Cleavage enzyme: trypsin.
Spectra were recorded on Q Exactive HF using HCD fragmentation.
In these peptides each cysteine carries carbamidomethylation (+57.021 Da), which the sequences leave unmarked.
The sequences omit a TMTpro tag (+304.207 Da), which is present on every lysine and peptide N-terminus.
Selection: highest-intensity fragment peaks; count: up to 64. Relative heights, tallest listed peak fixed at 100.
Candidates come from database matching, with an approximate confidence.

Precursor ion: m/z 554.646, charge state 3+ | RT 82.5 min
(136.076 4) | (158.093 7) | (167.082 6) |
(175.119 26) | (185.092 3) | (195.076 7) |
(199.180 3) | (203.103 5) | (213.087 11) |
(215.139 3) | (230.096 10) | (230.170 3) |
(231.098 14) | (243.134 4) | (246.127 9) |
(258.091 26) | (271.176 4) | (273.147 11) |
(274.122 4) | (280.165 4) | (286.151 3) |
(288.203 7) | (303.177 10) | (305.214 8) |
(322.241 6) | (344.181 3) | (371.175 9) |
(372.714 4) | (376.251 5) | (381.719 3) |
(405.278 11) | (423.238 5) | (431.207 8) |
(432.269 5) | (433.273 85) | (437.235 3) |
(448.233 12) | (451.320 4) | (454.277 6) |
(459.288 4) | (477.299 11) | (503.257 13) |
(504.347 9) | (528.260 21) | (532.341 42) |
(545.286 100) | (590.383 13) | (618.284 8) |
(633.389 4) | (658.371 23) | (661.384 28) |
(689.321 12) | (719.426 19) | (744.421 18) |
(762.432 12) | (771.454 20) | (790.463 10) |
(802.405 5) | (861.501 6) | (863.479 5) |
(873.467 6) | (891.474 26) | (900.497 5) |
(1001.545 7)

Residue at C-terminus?
Arginine (R)

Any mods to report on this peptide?
No, nothing to report.

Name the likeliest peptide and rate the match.
QVETELLPCLR
Probability correct: 99%

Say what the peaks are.
y1-NH3 at 158.093; y1 at 175.119; int ET-CO at 203.103; int ET-H2O at 213.087; int EL-CO at 215.139; int PC-CO at 230.096; int ET at 231.098; int EL at 243.134; int CL-CO at 246.127; int PC at 258.091; y2-NH3 at 271.176; y4 2+ at 273.147; int CL at 274.122; y2 at 288.203; whole tag at 305.214; int TEL at 344.181; int LPC at 371.175; a1 at 405.278; y3-NH3 at 431.207; b1 at 433.273; y3 at 448.233; a2 at 504.347; y4-NH3 at 528.260; b2 at 532.341; y4 at 545.286; a3 at 633.389; y5 at 658.371; b3 at 661.384; b4-H2O at 744.421; b4 at 762.432; y6 at 771.454; a5 at 863.479; b5-H2O at 873.467; b5 at 891.474; y7 at 900.497; y8 at 1001.545
Another precursor seems to contribute: ATLEAAIADAEQR [z=3] - y2 at 303.177; b2 at 477.299; y4 at 503.257; b3 at 590.383; y5 at 618.284; y6 at 689.321; b4 at 719.426; b5 at 790.463; y7 at 802.405; b6 at 861.501